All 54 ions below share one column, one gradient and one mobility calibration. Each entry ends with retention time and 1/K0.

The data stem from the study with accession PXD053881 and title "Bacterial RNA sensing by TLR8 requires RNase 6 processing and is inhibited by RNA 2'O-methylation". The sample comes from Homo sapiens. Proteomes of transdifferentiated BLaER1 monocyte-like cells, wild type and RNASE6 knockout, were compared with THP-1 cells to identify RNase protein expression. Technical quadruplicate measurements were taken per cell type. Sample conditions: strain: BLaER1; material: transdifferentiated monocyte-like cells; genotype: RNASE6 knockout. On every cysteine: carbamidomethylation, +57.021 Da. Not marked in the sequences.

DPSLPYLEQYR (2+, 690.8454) RT 66.7 min; 1/K0 = 0.957
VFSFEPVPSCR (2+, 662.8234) RT 57.3 min; 1/K0 = 0.927
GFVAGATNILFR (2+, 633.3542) RT 73.3 min; 1/K0 = 0.946
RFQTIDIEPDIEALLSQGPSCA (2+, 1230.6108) RT 90.5 min; 1/K0 = 1.289
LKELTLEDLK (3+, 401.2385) RT 48.7 min; 1/K0 = 0.757
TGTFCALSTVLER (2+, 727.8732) RT 71.4 min; 1/K0 = 1.012
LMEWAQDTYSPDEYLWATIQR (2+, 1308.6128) RT 88.5 min; 1/K0 = 1.336
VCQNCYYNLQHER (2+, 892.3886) RT 20.8 min; 1/K0 = 1.104
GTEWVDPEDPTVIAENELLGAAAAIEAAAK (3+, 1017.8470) RT 95.3 min; 1/K0 = 1.181
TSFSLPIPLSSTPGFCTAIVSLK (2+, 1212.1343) RT 91.1 min; 1/K0 = 1.307
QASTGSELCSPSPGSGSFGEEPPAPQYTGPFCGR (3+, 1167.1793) RT 69.3 min; 1/K0 = 1.063
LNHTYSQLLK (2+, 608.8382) RT 24.8 min; 1/K0 = 0.939
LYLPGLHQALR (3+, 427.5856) RT 54.6 min; 1/K0 = 0.771
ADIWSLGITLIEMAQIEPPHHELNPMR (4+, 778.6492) RT 95.1 min; 1/K0 = 0.960
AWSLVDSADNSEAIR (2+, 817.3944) RT 60.7 min; 1/K0 = 1.029
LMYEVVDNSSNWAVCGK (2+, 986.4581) RT 67.9 min; 1/K0 = 1.150
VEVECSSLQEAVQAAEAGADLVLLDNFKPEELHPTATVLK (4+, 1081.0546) RT 94.1 min; 1/K0 = 1.197
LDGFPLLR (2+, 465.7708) RT 70.5 min; 1/K0 = 0.799
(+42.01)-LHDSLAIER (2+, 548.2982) RT 33.2 min; 1/K0 = 0.884
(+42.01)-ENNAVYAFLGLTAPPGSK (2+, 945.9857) RT 90.7 min; 1/K0 = 1.207
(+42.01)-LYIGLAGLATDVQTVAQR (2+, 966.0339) RT 92.1 min; 1/K0 = 1.296
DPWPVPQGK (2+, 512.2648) RT 39.4 min; 1/K0 = 0.838
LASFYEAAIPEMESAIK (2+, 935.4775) RT 83.2 min; 1/K0 = 1.124
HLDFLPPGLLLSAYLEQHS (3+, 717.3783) RT 91.5 min; 1/K0 = 0.916
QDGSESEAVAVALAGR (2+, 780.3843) RT 53.2 min; 1/K0 = 1.001
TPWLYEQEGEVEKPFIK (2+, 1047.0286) RT 68.6 min; 1/K0 = 1.229
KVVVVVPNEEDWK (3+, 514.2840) RT 47.7 min; 1/K0 = 0.831
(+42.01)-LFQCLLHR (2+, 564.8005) RT 75.1 min; 1/K0 = 0.887
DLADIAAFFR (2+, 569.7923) RT 90.0 min; 1/K0 = 0.844
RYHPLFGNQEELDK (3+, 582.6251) RT 27.9 min; 1/K0 = 0.838
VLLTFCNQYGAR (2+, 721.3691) RT 56.6 min; 1/K0 = 0.973
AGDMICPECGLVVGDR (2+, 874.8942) RT 60.1 min; 1/K0 = 1.058
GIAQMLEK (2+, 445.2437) RT 38.7 min; 1/K0 = 0.775
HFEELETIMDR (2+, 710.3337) RT 57.5 min; 1/K0 = 0.969
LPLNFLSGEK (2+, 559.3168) RT 67.4 min; 1/K0 = 0.862
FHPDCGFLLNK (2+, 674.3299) RT 46.7 min; 1/K0 = 0.978
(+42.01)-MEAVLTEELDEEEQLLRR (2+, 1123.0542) RT 92.1 min; 1/K0 = 1.294
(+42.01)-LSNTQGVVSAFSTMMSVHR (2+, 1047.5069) RT 84.8 min; 1/K0 = 1.313
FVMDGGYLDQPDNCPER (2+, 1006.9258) RT 57.8 min; 1/K0 = 1.102
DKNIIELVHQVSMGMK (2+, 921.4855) RT 76.4 min; 1/K0 = 1.183
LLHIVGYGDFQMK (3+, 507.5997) RT 66.5 min; 1/K0 = 0.829
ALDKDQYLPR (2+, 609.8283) RT 24.4 min; 1/K0 = 0.955
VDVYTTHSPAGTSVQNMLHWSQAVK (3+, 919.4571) RT 68.9 min; 1/K0 = 1.073
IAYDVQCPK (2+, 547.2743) RT 23.2 min; 1/K0 = 0.865
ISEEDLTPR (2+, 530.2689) RT 28.4 min; 1/K0 = 0.857
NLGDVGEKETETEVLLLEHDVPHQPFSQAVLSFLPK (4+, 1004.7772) RT 90.2 min; 1/K0 = 1.111
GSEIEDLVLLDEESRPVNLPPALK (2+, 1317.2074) RT 84.3 min; 1/K0 = 1.437
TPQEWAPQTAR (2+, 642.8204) RT 24.1 min; 1/K0 = 0.915
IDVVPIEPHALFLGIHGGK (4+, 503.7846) RT 74.6 min; 1/K0 = 0.817
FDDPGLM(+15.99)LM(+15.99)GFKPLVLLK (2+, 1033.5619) RT 85.7 min; 1/K0 = 1.230
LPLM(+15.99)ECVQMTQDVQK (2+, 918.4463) RT 53.5 min; 1/K0 = 1.099
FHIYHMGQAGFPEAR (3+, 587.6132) RT 45.6 min; 1/K0 = 0.837
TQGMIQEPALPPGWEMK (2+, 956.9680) RT 73.8 min; 1/K0 = 1.122
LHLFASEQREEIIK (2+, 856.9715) RT 42.2 min; 1/K0 = 1.132